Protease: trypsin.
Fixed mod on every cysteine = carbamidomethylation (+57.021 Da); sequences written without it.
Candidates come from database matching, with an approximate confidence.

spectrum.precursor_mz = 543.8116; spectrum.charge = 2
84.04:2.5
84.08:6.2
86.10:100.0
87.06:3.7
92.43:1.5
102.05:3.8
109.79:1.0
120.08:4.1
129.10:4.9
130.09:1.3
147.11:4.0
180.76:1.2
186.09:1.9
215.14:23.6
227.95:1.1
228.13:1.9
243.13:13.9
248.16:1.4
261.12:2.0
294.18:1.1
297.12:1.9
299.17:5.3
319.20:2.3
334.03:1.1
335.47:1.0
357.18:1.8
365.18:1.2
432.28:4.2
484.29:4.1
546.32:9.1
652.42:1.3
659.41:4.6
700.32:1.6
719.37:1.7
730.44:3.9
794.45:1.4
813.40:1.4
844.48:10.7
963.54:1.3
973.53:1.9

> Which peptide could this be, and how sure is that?
IENALNLATK [99%]

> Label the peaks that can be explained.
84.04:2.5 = immonium E-H2O
84.08:6.2 = immonium K-NH3
86.10:100.0 = immonium L/I
87.06:3.7 = immonium N
92.43:1.5 = none
102.05:3.8 = immonium E
109.79:1.0 = none
120.08:4.1 = none
129.10:4.9 = y1-H2O
130.09:1.3 = y1-NH3
147.11:4.0 = y1
180.76:1.2 = none
186.09:1.9 = internal-NA
215.14:23.6 = a2
227.95:1.1 = none
228.13:1.9 = internal-LN
243.13:13.9 = b2
248.16:1.4 = y2
261.12:2.0 = none
294.18:1.1 = none
297.12:1.9 = none
299.17:5.3 = internal-NAL
319.20:2.3 = y3
334.03:1.1 = none
335.47:1.0 = none
357.18:1.8 = b3
365.18:1.2 = none
432.28:4.2 = y4
484.29:4.1 = none
546.32:9.1 = y5
652.42:1.3 = none
659.41:4.6 = y6
700.32:1.6 = none
719.37:1.7 = none
730.44:3.9 = y7
794.45:1.4 = none
813.40:1.4 = none
844.48:10.7 = y8
963.54:1.3 = none
973.53:1.9 = y9